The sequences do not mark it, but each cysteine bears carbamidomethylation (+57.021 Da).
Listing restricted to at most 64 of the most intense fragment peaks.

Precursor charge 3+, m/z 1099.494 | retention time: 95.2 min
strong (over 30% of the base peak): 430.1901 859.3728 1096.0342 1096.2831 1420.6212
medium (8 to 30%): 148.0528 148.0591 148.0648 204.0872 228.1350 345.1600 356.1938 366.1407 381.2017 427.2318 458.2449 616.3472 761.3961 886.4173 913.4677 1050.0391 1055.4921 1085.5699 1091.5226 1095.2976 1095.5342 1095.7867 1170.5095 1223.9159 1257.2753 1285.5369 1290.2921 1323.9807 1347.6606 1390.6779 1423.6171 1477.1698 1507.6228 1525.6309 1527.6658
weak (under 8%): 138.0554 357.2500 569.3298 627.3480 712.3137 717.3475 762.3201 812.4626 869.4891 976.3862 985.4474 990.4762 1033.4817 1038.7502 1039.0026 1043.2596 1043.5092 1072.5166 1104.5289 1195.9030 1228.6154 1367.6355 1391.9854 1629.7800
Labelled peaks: y6 762.3201 | y7 859.3728 | y7 2+ 430.1901 | y9 1055.4921 | y10 1170.5095 | y11 1285.5369 | y15 2+ 886.4173 | b9 976.3862 | b14 1525.6309 | y7-H3PO4 761.3961 | y7-H3PO4 2+ 381.2017 | b14-H2O 1507.6228 | internal-PLYLDD 717.3475
Putative peptide: EQQEDSSATSFSDLPLYLDDPVPPPS(ph)PER, probability 55%; other, probability 45%
Precursor neutral mass: 3295.460 Da

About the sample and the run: The sample: organism: Mus musculus; material: brain; treatment: untreated; extract: MAX glycopeptide enrichment. Digestion of the proteins employed trypsin. Spectra were recorded on Orbitrap Fusion Lumos using HCD fragmentation.